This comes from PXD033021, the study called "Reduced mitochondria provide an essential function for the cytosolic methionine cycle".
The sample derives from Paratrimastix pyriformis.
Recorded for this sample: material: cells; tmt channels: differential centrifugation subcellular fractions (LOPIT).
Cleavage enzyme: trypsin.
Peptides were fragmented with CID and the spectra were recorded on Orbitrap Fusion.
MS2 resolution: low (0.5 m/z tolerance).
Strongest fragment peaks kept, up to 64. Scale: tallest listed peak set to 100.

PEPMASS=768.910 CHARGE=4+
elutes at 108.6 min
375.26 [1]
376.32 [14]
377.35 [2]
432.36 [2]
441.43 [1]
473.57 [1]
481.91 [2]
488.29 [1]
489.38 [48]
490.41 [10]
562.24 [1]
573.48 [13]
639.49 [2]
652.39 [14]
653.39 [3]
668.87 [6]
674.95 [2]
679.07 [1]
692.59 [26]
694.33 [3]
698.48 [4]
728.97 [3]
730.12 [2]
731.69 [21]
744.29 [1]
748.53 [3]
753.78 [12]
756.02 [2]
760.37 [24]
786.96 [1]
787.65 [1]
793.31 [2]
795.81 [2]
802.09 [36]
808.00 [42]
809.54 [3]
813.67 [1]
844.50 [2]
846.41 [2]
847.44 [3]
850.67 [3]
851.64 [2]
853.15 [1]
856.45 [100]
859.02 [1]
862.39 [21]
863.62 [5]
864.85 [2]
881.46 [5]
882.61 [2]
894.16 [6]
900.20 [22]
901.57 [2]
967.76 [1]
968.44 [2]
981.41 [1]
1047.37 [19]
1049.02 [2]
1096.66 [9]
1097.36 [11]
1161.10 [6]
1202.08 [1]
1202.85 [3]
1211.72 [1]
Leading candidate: [TMT6plex]-GFQPEK[TMT6plex]PDVDESM[Oxidation]SAVQTYLK[TMT6plex] (prob. 99%)
PTMs: a TMT 6/10/11-plex tag on the N-terminus, a TMT 6/10/11-plex tag on K6, oxidation on M13 and a TMT 6/10/11-plex tag on K21 | Theoretical neutral mass: 3071.6094 Da | Share of listed intensity explained: 29% | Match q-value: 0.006 | Species: Paratrimastix pyriformis
Peak annotations: y1 (376.32); y2 (489.38); y2 iso1 (490.41); b6^2+ (573.48); y3 (652.39); y3 iso1 (653.39); b9^2+ (728.97); a5 (760.37); y5 (881.46); y5 iso1 (882.61); b15^2+ (1047.37); b16^2+ (1096.66)